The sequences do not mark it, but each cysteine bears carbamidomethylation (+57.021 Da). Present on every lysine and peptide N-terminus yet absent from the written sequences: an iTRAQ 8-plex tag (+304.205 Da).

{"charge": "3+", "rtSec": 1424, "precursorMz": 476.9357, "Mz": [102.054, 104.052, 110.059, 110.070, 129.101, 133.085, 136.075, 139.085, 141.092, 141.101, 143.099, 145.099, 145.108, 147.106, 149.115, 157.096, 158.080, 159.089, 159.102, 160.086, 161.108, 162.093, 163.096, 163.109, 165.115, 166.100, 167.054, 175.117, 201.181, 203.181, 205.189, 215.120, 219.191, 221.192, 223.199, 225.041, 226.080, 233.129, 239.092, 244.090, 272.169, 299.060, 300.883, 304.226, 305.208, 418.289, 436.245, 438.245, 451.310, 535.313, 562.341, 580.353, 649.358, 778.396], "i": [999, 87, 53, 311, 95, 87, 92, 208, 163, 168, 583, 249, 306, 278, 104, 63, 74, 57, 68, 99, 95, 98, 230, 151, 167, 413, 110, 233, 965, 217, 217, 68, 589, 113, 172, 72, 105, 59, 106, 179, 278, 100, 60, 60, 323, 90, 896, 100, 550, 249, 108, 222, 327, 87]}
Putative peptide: MVNEAEK (confidence 99%)
Formula: C47[13C]14H105N15[15N]2O19S
Calculated monoisotopic mass: 1427.7904 Da
Neutral mass: 1427.785 Da
Ions assigned: {"imm(E)": 102.054, "b1": 436.245, "y1": 451.310, "b3": 649.358, "tag ion": 305.208, "b2": 535.313, "y2": 580.353, "y2-18": 562.341, "b4": 778.396, "imm(M)": 104.052}

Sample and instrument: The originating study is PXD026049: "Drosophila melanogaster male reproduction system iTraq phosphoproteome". Sample from Drosophila melanogaster. The study asks how Wolbachia (wMel) infection changes the phosphoproteome of the male reproductive system of Drosophila melanogaster, in relation to spermatogenesis. Male reproductive systems from Wolbachia-infected flies and uninfected (Wolbachia-free) flies were compared in three biological replicates each using iTRAQ labelling and phosphopeptide enrichment. Cleavage enzyme: trypsin. Mass spectrometer Q Exactive HF, fragmentation HCD.